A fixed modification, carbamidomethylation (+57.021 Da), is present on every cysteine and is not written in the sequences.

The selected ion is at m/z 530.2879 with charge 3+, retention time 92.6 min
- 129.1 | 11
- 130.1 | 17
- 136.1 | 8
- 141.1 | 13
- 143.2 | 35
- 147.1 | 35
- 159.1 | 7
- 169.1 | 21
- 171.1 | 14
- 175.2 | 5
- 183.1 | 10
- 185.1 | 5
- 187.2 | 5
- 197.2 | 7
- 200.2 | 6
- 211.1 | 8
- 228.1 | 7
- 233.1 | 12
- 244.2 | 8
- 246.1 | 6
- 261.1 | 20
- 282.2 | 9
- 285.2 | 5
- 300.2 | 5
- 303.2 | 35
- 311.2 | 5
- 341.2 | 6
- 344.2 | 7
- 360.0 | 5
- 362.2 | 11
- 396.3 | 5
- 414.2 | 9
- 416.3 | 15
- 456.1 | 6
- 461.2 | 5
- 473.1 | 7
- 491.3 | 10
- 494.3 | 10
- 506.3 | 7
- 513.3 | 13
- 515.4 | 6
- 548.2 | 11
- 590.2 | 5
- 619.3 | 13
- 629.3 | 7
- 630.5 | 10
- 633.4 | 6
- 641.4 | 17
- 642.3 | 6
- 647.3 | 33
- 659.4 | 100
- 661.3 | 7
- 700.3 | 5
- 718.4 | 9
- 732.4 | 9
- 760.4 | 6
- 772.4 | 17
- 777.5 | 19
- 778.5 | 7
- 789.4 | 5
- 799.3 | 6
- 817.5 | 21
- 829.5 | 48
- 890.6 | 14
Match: VPYTEGLGLENIGVK - 0.99
Molecular formula: C72H117N17O23; Bonds covered: 10 of 14; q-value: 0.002; Taxon: Prymnesium parvum; Measured neutral mass: 1587.842 Da; Residues the ladder does not order: V1-P2, Y3-T4, E10-N11, G13-V14
Peak annotations:
ion	m/z
y1-H2O+	129.1
y1-NH3+	130.1
Y immonium	136.1
y1+	147.1
a2+	169.1
b2+	197.2
y3-H2O+	285.2
y3+	303.2
y4+	416.3
b4+	461.2
y5-NH3+	513.3
b5+	590.2
b6-H2O+	629.3
y6-H2O+	641.4
y6-H2O+ isotope	642.3
b6+	647.3
y6+	659.4
b7+	760.4
y7+	772.4
b8+	817.5
y8+	829.5

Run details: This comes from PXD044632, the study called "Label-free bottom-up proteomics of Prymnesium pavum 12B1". Species: Prymnesium parvum. Sample conditions: strain: 12B1; material: lyophilized cell pellet; extract: tryptic peptides (urea/SDS lysate). Cleaved with trypsin. The fragmentation method was HCD, and the measurements were made on Orbitrap Fusion. Fragment m/z values are accurate only to about 0.5.